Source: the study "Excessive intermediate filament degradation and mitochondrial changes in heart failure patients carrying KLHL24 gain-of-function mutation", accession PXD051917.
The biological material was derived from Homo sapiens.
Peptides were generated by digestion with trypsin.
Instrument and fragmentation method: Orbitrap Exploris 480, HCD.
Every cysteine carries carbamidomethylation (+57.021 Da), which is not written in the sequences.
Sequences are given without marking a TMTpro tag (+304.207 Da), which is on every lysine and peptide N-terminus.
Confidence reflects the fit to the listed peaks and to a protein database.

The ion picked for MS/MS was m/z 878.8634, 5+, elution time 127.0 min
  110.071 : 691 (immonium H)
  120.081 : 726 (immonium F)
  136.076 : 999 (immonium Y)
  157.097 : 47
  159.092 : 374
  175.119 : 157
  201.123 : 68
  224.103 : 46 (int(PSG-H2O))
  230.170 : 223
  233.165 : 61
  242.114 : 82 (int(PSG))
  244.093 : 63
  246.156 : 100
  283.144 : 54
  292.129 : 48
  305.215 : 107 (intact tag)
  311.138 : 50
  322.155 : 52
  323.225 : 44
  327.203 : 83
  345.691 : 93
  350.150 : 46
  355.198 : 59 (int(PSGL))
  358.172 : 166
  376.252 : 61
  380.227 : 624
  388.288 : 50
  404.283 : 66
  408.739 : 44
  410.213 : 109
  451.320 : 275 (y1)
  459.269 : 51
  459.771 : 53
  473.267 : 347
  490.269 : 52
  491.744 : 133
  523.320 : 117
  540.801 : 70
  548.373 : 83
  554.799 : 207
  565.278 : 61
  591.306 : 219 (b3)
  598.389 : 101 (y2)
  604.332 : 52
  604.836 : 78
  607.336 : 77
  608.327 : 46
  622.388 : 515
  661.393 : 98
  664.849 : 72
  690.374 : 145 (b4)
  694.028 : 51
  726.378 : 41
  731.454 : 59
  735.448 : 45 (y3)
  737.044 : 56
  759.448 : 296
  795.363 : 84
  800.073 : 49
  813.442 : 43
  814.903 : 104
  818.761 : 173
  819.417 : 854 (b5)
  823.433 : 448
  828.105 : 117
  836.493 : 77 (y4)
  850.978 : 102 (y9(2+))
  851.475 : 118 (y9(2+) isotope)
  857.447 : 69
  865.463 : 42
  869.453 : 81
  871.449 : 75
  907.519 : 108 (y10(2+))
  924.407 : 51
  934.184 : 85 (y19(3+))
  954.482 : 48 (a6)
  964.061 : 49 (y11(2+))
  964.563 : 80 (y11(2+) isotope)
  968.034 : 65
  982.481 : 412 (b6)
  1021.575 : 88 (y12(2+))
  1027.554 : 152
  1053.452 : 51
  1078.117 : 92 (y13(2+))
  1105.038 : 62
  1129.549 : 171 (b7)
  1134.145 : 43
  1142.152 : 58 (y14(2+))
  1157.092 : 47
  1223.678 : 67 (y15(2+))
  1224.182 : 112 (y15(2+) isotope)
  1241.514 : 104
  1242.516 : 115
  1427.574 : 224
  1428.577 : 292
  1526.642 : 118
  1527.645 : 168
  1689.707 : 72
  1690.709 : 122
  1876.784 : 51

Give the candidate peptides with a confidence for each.
1. GNDVEYFISSSSPSGLYQLDLLSTEKDTHFK, probability 99%
Likely interfering peptide: AFVHWYVGEGMEEGEFSEAR, 3+, precursor 878.75. Ions: y1 175.119, y2 246.156, b2 523.320, b3 622.388, b4 759.448, y7 795.363, y8 924.407, y9 1053.452, y11 1241.514, y13 1427.574, y14 1526.642, y15 1689.707